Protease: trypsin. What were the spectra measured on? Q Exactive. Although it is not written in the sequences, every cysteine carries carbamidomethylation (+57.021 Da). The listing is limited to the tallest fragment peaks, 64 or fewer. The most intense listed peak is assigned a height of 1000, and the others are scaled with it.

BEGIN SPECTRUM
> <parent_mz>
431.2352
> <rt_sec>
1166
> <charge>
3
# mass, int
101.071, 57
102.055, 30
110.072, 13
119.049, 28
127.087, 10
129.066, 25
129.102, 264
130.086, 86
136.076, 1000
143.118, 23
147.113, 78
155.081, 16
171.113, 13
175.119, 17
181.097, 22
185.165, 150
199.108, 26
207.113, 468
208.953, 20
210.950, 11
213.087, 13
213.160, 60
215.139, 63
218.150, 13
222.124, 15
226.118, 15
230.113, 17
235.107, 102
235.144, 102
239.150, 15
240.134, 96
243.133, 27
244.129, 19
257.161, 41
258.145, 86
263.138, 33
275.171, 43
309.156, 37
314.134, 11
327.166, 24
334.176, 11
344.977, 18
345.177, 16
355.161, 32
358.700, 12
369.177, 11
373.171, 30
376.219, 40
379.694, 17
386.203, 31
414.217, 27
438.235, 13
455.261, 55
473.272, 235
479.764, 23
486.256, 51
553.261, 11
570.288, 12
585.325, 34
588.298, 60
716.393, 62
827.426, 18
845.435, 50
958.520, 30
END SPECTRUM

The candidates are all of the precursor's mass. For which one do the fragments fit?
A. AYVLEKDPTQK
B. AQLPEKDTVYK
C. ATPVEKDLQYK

A: AYVLEKDPTQK. Matched b and y ions by option: 12 for A, 1 for B and 2 for C.

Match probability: 99%
Labelled peaks:
136.076	imm(Y)
207.113	a2
129.102	y1-H2O
473.272	y4
185.165	internal VL-CO
235.107	b2
235.144	internal YV-CO
130.086	y1-NH3
258.145	y2-NH3
147.113	y1
215.139	internal LE-CO
716.393	y6
213.160	internal VL
588.298	y5
101.071	imm(Q)
455.261	y4-H2O
486.256	internal LEKD
845.435	y7
275.171	y2
257.161	y2-H2O
376.219	y3
309.156	internal PTQ-H2O
263.138	internal YV
355.161	internal EKD-H2O
958.520	y8
102.055	imm(E)
373.171	internal EKD
414.217	y7-H2O++
243.133	internal LE
199.108	internal PT
327.166	internal PTQ
479.764	y8++
181.097	internal PT-H2O
244.129	internal KD
827.426	y7-H2O
230.113	internal TQ
171.113	internal PT-CO
213.087	internal DP
570.288	y5-H2O
358.700	y6++
334.176	b3
314.134	internal DPT